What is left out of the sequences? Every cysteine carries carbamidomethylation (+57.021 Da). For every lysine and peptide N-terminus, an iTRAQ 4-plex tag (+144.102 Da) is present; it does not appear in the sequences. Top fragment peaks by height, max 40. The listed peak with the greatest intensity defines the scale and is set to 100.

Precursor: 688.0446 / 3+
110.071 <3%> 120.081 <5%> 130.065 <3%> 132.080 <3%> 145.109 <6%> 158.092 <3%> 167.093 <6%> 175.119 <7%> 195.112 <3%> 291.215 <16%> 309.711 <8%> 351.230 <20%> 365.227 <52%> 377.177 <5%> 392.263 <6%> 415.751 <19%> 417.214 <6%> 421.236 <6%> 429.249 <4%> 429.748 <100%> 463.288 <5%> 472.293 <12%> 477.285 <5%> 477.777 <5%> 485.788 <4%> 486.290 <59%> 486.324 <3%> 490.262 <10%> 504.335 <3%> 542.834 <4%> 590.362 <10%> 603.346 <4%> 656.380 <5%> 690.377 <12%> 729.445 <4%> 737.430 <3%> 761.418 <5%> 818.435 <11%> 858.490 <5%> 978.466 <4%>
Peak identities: [(429.748, "b5²⁺"), (486.290, "b6²⁺"), (365.227, "b4²⁺"), (690.377, "y6"), (818.435, "y8"), (490.262, "y4"), (175.119, "y1"), (421.236, "b5-NH3²⁺"), (145.109, "tag ion"), (377.177, "y3"), (761.418, "y7"), (477.777, "b6-NH3²⁺"), (858.490, "b5"), (477.285, "b6-H2O²⁺"), (978.466, "y9"), (542.834, "b7²⁺"), (603.346, "y5"), (729.445, "b4"), (158.092, "y1-NH3"), (486.324, "b2-H2O"), (504.335, "b2")]
Proposed sequence: KSPQELLCGASLISDR
Assignment confidence: secure, 99%
Other candidates: nothing close
Modifications: only the fixed ones
Explained intensity: 69%
Neutral mass: 2061.112 Da

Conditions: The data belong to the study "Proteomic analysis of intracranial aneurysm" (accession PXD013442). Sample from Homo sapiens. The sample: material: brain vessel tissue; groups in itraq mix: control and three intracranial aneurysm subgroups (pooled). Protein digestion was performed with trypsin. Mass spectrometer: LTQ Orbitrap. Fragmentation method: HCD.